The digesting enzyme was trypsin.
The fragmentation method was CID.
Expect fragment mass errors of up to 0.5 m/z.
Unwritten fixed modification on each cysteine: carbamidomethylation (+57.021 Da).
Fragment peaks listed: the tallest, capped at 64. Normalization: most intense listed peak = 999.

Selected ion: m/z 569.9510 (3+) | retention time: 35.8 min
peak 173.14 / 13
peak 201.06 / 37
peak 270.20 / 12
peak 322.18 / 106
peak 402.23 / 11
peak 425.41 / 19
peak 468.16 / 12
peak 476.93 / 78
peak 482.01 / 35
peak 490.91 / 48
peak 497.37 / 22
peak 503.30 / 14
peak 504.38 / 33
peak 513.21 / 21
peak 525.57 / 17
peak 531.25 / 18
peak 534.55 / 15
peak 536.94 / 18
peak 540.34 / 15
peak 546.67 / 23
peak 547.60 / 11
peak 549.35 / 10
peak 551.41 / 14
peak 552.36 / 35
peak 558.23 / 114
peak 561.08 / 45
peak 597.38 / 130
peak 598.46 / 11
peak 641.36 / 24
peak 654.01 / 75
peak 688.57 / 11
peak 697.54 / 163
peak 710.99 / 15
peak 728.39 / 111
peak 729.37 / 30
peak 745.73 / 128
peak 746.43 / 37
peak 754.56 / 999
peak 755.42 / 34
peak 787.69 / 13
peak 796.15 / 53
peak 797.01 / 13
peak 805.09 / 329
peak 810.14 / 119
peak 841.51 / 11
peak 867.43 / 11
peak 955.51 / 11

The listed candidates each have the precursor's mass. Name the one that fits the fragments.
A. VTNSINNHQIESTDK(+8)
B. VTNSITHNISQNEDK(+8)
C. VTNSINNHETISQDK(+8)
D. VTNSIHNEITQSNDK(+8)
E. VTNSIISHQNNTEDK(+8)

Option B. Matched b and y ion counts: 11 for A, 18 for B, 10 for C, 9 for D and 13 for E.

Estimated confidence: 0.99
Interpreted peaks: 754.56 (y13^2+), 805.09 (y14^2+), 697.54 (y12^2+), 597.38 (y10^2+), 745.73 (y13-18^2+ or y13-17^2+), 728.39 (y6), 654.01 (y11^2+), 490.91 (b9^2+), 201.06 (b2), 482.01 (b9-18^2+), 729.37 (y6 iso1), 641.36 (y5), 546.67 (y9^2+), 513.21 (y4)